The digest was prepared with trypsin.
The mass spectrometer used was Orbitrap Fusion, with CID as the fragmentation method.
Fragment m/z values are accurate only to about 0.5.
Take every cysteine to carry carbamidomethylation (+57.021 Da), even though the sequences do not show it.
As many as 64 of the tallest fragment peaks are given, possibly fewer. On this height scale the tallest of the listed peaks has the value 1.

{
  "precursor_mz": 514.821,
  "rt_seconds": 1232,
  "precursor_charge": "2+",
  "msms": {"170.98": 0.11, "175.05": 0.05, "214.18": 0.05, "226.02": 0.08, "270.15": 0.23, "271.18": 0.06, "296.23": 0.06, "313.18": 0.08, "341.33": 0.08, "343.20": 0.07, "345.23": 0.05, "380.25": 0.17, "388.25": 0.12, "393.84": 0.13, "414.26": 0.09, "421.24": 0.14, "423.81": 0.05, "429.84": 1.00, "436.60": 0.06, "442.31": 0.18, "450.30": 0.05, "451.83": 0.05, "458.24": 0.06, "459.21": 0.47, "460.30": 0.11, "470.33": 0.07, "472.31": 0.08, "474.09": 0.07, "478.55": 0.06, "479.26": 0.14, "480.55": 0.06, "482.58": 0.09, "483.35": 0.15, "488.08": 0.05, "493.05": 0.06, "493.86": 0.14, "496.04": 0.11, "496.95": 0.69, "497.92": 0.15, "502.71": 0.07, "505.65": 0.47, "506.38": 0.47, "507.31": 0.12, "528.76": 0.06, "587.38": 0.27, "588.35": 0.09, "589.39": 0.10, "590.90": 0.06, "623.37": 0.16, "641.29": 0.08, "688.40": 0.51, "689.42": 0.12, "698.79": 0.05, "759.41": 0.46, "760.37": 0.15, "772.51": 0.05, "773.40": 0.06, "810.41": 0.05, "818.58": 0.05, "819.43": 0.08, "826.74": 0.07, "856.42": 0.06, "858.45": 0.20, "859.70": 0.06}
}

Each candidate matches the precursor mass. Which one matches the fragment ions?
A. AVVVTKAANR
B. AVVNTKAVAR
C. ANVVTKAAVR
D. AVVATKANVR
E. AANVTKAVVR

AVVATKANVR, choice D. Looking at matched b and y ions, we get 9 for A, 10 for B, 4 for C, 15 for D and 3 for E.

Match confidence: almost certain, 99%
Peak identities: 175.05 -> y1, 388.25 -> y3, 459.21 -> y4, 587.38 -> y5, 688.40 -> y6, 759.41 -> y7, 380.25 -> y7²⁺, 858.45 -> y8, 429.84 -> y8²⁺, 479.26 -> y9²⁺, 170.98 -> b2, 270.15 -> b3, 341.33 -> b4, 442.31 -> b5, 641.29 -> b7, 623.37 -> b7-H2O, 313.18 -> a4, 414.26 -> a5, 505.65 -> precursor-H2O²⁺, 460.30 -> y4 isotope, 588.35 -> y5 isotope, 689.42 -> y6 isotope, 760.37 -> y7 isotope